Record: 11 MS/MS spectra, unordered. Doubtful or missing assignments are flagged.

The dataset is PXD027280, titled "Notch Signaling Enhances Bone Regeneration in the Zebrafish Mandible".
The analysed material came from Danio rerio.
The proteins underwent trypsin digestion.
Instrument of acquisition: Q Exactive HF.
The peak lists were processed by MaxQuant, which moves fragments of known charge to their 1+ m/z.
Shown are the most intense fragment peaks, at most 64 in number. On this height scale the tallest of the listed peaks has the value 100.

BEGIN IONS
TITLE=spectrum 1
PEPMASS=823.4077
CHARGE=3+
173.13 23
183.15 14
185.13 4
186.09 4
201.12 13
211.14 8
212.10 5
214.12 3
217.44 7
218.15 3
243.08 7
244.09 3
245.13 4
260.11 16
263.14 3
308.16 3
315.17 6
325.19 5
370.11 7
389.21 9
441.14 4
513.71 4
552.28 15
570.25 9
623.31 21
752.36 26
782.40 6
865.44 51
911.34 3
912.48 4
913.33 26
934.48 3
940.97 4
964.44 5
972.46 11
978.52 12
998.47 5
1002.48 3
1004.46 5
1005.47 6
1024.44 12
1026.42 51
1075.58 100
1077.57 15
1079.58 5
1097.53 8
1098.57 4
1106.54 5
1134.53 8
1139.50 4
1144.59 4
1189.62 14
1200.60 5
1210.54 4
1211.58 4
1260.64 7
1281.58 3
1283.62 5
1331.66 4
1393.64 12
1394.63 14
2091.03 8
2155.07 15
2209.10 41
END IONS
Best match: MQGSLEDQIIAANPLLEAYGNAK + a sodium ion in place of a proton (+21.982 Da) (site open)
Match confidence: probable
Labelled peaks:
m/z 1075.58: y10
m/z 865.44: y8
m/z 2209.10: y21
m/z 752.36: y7
m/z 623.31: y6
m/z 260.11: b2
m/z 552.28: y5
m/z 1189.62: y11
m/z 183.15: int PL-CO
m/z 201.12: y2-NH3
m/z 978.52: y9
m/z 1024.44: b9
m/z 1393.64: b13
m/z 389.21: y4
m/z 211.14: int PL
m/z 1260.64: y12
m/z 243.08: b2-NH3
m/z 315.17: y3-NH3
m/z 325.19: int NPL
m/z 212.10: int NP
m/z 185.13: int IA
m/z 186.09: int QG
m/z 218.15: y2
m/z 911.34: b8
m/z 244.09: int DQ

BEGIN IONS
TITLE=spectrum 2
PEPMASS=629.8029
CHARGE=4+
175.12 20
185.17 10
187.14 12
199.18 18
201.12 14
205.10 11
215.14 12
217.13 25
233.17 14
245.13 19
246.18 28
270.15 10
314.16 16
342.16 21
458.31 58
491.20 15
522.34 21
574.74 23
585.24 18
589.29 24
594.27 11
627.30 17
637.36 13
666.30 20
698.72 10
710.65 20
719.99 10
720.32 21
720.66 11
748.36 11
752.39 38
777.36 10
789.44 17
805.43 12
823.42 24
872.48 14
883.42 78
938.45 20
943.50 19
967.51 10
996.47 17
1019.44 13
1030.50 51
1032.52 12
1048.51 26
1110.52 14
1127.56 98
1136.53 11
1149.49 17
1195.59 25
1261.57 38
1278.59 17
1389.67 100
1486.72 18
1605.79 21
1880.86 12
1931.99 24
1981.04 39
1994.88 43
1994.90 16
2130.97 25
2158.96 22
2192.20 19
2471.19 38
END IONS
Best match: [Carbamidomethyl]-HFNEYRDELKPFMDDYLVK
Match confidence: uncertain
Other possibilities: H[Carbamidomethyl]FNEYRDELKPFMDDYLVK (outside chance)
Positional isomers that this scan does not fully resolve.
Labelled peaks (best match):
m/z 1389.67: b10
m/z 1127.56: y9
m/z 883.42: y7
m/z 1030.50: y8
m/z 1994.88: b15
m/z 1261.57: b9
m/z 752.39: y6
m/z 246.18: y2
m/z 217.13: int PF-CO
m/z 1931.99: y15
m/z 574.74: b8^2
m/z 342.16: b2
m/z 522.34: y4
m/z 245.13: int PF
m/z 585.24: b4
m/z 1486.72: b11
m/z 627.30: b14^3
m/z 314.16: a2
m/z 491.20: int PFMD
m/z 1110.52: y9-NH3
m/z 1019.44: b7
m/z 637.36: y5
m/z 719.99: b16^3

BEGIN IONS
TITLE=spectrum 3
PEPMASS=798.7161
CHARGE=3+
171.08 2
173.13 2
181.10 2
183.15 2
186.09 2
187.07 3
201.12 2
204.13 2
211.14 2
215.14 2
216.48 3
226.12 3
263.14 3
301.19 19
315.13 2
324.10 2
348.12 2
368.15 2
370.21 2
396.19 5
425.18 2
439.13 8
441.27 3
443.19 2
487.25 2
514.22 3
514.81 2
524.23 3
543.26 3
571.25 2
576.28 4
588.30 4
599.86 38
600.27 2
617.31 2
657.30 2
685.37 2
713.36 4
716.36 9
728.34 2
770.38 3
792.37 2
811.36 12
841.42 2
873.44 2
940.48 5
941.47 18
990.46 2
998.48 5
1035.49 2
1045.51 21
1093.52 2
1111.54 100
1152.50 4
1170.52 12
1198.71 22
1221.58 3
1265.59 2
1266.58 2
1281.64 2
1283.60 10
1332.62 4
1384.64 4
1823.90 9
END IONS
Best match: GEQGAAGPP[Oxidation]GFQGLP[Oxidation]GPQGATGEPGK
Match confidence: favoured
Labelled peaks:
m/z 1111.54: y12
m/z 301.19: y3
m/z 941.47: y10
m/z 1170.52: b13
m/z 1283.60: b14
m/z 1823.90: y19
m/z 716.36: y8
m/z 396.19: int P[Oxidation]GPQ
m/z 588.30: y6
m/z 187.07: b2
m/z 543.26: a7
m/z 226.12: int PQ
m/z 770.38: y16-NH3^2
m/z 514.22: b6
m/z 1093.52: y12-H2O
m/z 1266.58: b14-NH3
m/z 186.09: int QG
m/z 600.27: int PP[Oxidation]GFQG
m/z 315.13: b3
m/z 1265.59: b14-H2O
m/z 204.13: y2
m/z 487.25: y5
m/z 171.08: int P[Oxidation]G
m/z 571.25: b7
m/z 443.19: b5
m/z 425.18: b5-H2O
m/z 1281.64: y14

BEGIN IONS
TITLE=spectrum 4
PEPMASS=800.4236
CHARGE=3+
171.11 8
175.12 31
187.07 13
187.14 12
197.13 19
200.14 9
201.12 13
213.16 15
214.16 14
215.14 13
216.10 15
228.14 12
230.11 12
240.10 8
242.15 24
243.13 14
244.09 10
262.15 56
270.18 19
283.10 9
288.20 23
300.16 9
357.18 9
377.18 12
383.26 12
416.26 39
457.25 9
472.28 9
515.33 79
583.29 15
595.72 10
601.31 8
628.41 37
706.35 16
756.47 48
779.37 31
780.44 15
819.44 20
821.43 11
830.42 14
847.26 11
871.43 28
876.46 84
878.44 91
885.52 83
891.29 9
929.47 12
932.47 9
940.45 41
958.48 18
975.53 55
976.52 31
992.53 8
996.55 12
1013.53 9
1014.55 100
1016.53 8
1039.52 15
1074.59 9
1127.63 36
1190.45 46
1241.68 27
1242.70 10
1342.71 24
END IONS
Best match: QLMN[Deamidated]LQTQVTNLEEQIVQLR
Match confidence: favoured
Other possibilities: Q[Deamidated]LMNLQTQVTNLEEQIVQLR (outside chance); QLMNLQ[Deamidated]TQVTNLEEQIVQLR (outside chance)
Positional isomers that this scan does not fully resolve.
Labelled peaks (best match):
m/z 1014.55: y8
m/z 885.52: y7
m/z 515.33: y4
m/z 756.47: y6
m/z 940.45: b8-H2O
m/z 416.26: y3
m/z 628.41: y5
m/z 1127.63: y9
m/z 175.12: y1
m/z 1241.68: y10
m/z 242.15: b2
m/z 1342.71: y11
m/z 288.20: y2
m/z 958.48: b8
m/z 1039.52: b9-H2O
m/z 216.10: int TN
m/z 213.16: int IV
m/z 583.29: b5-H2O
m/z 214.16: a2
m/z 830.42: b7
m/z 243.13: int LE
m/z 215.14: int LE-CO
m/z 201.12: int VT
m/z 996.55: y8-H2O
m/z 228.14: int QV
m/z 230.11: int QT
m/z 200.14: int QV-CO
m/z 601.31: b5

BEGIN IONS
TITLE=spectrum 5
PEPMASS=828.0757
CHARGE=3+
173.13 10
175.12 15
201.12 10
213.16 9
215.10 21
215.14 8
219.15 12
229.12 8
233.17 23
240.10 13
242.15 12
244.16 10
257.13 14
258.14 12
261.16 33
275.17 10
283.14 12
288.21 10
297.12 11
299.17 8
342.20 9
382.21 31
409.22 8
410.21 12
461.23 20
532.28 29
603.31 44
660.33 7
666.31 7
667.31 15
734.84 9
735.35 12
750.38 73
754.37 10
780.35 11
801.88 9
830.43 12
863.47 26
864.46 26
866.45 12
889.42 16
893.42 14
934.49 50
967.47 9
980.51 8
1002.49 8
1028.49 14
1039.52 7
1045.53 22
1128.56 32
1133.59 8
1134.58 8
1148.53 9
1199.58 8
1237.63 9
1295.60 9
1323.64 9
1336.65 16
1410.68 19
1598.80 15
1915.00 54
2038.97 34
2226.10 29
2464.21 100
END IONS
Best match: QQGIQESLIQSDAQALFAAGEQK plus a sodium ion in place of a proton (+21.982 Da), site not determined
Match confidence: probable
Labelled peaks:
m/z 750.38: y7
m/z 934.49: y9
m/z 603.31: y6
m/z 2038.97: y19-NH3
m/z 261.16: int LF
m/z 2226.10: y21
m/z 532.28: y5
m/z 863.47: y8
m/z 233.17: int LF-CO
m/z 1045.53: y10-NH3
m/z 461.23: y4
m/z 667.31: b6-NH3
m/z 1598.80: y15
m/z 1028.49: y19^2
m/z 257.13: b2
m/z 240.10: b2-NH3
m/z 410.21: b4-NH3
m/z 735.35: y14-NH3^2 iso1
m/z 242.15: int IQ
m/z 866.45: b8-H2O
m/z 258.14: y2-NH3
m/z 297.12: b3-NH3
m/z 201.12: int SL
m/z 275.17: y2
m/z 173.13: int SL-CO
m/z 734.84: y14-NH3^2
m/z 1133.59: y11
m/z 980.51: b9-NH3
m/z 299.17: int QGI
m/z 409.22: b4-H2O
m/z 666.31: b6-H2O

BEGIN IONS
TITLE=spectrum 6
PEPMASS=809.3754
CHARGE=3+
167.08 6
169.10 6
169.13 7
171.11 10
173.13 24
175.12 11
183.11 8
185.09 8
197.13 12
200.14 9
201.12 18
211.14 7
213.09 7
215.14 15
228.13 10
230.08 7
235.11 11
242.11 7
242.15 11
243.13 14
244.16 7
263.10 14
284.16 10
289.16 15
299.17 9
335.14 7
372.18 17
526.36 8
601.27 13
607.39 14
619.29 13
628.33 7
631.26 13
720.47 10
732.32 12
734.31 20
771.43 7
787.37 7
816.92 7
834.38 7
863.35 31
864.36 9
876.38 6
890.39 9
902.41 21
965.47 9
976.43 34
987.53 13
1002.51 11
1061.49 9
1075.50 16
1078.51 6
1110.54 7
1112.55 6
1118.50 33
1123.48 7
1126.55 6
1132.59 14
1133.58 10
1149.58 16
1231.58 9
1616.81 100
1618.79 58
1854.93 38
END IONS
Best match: N[Deamidated]FAPLDQQYSSVVLEDSQDNR
Match confidence: probable
Labelled peaks:
m/z 976.43: y8
m/z 863.35: y7
m/z 734.31: y6
m/z 1075.50: y9
m/z 289.16: y2
m/z 263.10: b2
m/z 619.29: y5
m/z 601.27: y5-H2O
m/z 175.12: y1
m/z 235.11: a2
m/z 787.37: b7

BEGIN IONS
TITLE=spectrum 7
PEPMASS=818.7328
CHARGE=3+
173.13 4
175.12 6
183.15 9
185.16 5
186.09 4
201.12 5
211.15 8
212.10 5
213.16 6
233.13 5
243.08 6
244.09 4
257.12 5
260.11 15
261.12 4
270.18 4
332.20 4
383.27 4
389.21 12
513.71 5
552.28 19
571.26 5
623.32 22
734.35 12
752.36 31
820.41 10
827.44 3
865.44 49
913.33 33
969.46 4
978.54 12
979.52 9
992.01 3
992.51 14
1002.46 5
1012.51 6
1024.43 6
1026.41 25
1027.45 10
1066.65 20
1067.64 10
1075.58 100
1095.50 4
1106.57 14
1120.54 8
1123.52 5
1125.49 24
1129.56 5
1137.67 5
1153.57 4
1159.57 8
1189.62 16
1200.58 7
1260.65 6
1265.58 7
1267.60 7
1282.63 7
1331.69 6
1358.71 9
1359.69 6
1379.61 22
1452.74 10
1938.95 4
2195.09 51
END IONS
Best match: MQGSLEDQIVAANPLLEAYGNAK with a sodium ion in place of a proton (+21.982 Da); the site is not settled
Match confidence: probable
Labelled peaks:
m/z 1075.58: y10
m/z 2195.09: y21
m/z 865.44: y8
m/z 752.36: y7
m/z 1379.61: b13
m/z 623.32: y6
m/z 552.28: y5
m/z 1189.62: y11
m/z 260.11: b2
m/z 389.21: y4
m/z 734.35: y7-H2O
m/z 978.54: y9
m/z 183.15: int PL-CO
m/z 211.15: int PL
m/z 1265.58: b12
m/z 213.16: int IV
m/z 1331.69: y13
m/z 1024.43: b9
m/z 1260.65: y12
m/z 243.08: b2-NH3
m/z 201.12: y2-NH3
m/z 185.16: int IV-CO
m/z 257.12: int AAN
m/z 212.10: int NP
m/z 1123.52: b10
m/z 1095.50: a10
m/z 186.09: int QG
m/z 332.20: y3
m/z 1153.57: y22-NH3^2
m/z 827.44: y16-H2O^2

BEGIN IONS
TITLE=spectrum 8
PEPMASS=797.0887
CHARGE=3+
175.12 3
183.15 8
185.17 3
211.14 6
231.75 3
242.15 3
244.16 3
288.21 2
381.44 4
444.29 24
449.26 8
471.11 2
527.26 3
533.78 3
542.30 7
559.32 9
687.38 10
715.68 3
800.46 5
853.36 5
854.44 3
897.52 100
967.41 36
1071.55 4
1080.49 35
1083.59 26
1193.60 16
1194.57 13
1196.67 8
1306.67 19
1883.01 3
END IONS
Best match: DDSLHGDINILLWPLQN[Deamidated]GVLR
Match confidence: secure
Labelled peaks:
m/z 897.52: y8
m/z 967.41: b9
m/z 1080.49: b10
m/z 1083.59: y9
m/z 444.29: y4
m/z 1306.67: b12
m/z 687.38: y6
m/z 559.32: y5
m/z 1196.67: y10
m/z 183.15: int PL-CO
m/z 449.26: y8^2
m/z 542.30: y9^2
m/z 211.14: int PL
m/z 853.36: b8
m/z 800.46: y7
m/z 175.12: y1
m/z 242.15: int LQ
m/z 288.21: y2

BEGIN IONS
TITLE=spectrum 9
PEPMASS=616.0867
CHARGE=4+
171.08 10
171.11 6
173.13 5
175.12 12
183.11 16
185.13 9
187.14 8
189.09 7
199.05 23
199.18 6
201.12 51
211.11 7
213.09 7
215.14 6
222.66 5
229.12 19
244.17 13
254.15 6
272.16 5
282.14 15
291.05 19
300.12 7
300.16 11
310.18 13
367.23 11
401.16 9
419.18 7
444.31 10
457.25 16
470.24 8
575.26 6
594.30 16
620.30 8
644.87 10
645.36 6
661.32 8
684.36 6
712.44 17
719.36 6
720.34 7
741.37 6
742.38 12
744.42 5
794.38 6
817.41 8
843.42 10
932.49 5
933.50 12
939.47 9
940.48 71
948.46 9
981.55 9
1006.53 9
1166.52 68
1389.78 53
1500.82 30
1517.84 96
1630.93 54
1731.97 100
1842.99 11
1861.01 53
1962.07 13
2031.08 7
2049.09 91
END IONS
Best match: EVAISTETIQTTK[Carbamidomethyl]TQITDLRR
Match confidence: uncertain
Other possibilities: EVAISTETIQTTKTQITD[Carbamidomethyl]LRR (outside chance)
Positional isomers that this scan does not fully resolve.
Labelled peaks (best match):
m/z 1731.97: y14
m/z 1517.84: y12
m/z 2049.09: y17
m/z 1630.93: y13
m/z 1861.01: y15
m/z 1389.78: y11
m/z 201.12: a2
m/z 1500.82: y12-NH3
m/z 229.12: b2
m/z 282.14: b3-H2O
m/z 1962.07: y16
m/z 175.12: y1
m/z 300.16: b3
m/z 1842.99: y15-H2O
m/z 644.87: y10^2
m/z 171.08: int ST-H2O
m/z 444.31: y3
m/z 185.13: int AI
m/z 981.55: y16^2
m/z 187.14: int TI-CO
m/z 419.18: int STET
m/z 2031.08: y17-H2O
m/z 211.11: b2-H2O
m/z 189.09: int ST
m/z 171.11: int VA
m/z 215.14: int TI
m/z 222.66: y3^2
m/z 272.16: a3

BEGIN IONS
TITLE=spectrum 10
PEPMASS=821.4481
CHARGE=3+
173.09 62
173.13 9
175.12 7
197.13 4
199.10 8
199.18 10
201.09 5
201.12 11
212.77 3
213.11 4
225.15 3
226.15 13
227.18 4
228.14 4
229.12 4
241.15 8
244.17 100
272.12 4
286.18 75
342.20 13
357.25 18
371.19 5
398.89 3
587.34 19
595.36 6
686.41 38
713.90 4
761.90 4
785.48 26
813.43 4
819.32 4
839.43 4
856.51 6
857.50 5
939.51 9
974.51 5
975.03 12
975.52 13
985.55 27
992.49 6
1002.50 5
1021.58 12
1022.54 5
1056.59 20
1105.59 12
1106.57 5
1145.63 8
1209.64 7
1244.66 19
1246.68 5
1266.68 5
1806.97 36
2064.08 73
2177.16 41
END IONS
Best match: unassigned

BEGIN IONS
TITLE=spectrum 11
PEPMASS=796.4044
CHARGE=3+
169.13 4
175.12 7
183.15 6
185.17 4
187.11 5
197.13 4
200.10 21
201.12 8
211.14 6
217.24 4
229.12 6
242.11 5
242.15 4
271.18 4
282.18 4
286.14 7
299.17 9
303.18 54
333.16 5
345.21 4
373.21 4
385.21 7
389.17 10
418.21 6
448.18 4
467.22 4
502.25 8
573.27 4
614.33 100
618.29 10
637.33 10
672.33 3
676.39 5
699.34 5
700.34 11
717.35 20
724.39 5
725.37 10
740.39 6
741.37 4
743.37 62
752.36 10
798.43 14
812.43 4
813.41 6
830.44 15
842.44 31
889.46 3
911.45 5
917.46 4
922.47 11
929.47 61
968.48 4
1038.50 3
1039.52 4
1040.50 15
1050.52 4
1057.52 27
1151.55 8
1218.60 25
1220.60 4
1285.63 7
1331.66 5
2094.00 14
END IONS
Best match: FGQNGLVISSVDIQSVEPVDQR
Match confidence: probable
Labelled peaks:
m/z 614.33: y5
m/z 743.37: y6
m/z 929.47: y8
m/z 303.18: y2
m/z 842.44: y7
m/z 1057.52: y9
m/z 1040.50: y9-NH3
m/z 389.17: int SSVD
m/z 201.12: int IS
m/z 1285.63: y11
m/z 175.12: y1
m/z 229.12: int DI
m/z 418.21: y3
m/z 187.11: int SV
m/z 911.45: y8-H2O
m/z 699.34: b7-NH3
m/z 333.16: b3
m/z 1039.52: y9-H2O
m/z 169.13: int PV-CO
m/z 197.13: int PV
m/z 242.15: int IQ
m/z 812.43: b8-NH3